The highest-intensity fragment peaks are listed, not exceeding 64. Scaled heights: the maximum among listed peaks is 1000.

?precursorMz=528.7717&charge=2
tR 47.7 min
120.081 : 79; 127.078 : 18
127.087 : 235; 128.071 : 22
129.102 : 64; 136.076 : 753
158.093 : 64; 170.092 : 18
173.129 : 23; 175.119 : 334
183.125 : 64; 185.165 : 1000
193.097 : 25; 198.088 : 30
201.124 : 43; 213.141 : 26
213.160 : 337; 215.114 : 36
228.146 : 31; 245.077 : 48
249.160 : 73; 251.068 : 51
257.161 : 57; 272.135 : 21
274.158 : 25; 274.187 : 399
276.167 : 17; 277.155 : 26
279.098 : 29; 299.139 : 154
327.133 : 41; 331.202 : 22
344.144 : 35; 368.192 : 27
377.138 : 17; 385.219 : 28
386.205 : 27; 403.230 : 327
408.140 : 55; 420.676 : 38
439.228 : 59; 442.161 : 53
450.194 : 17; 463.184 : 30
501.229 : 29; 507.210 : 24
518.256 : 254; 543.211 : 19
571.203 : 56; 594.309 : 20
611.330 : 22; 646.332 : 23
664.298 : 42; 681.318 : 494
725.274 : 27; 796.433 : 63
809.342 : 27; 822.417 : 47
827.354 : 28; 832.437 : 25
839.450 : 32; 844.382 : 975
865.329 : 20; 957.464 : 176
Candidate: VLYYDEVR - near certain
Mods: none | Calculated mass: 1055.5288 Da | Matched intensity: 81% | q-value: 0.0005 | From protein: Concanavalin A-like lectin/glucanases superfamily protein (GCM10007049_21980, A0A918Q0M4) | Position in protein: 695-702 | Protein's organism: Echinicola pacifica | Observed mass: 1055.529 Da
Matched peaks:
- 136.08: imm(Y)
- 158.09: y1-NH3
- 175.12: y1
- 185.17: a2
- 213.16: b2
- 245.08: int(DE)
- 249.16: int(LY-CO)
- 257.16: y2-NH3
- 274.19: y2
- 277.16: int(LY)
- 279.10: int(YD)
- 299.14: int(YY-CO)
- 327.13: int(YY)
- 344.14: int(DEV)
- 385.22: y3-H2O
- 386.21: y3-NH3
- 403.23: y3
- 408.14: int(YDE)
- 442.16: int(YYD)
- 501.23: y4-NH3
- 507.21: int(YDEV)
- 518.26: y4
- 571.20: int(YYDE)
- 664.30: y5-NH3
- 681.32: y5
- 827.35: y6-NH3
- 844.38: y6
- 957.46: y7

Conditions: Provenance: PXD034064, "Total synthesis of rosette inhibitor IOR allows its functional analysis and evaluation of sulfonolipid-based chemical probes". Proteins were cut into peptides with trypsin.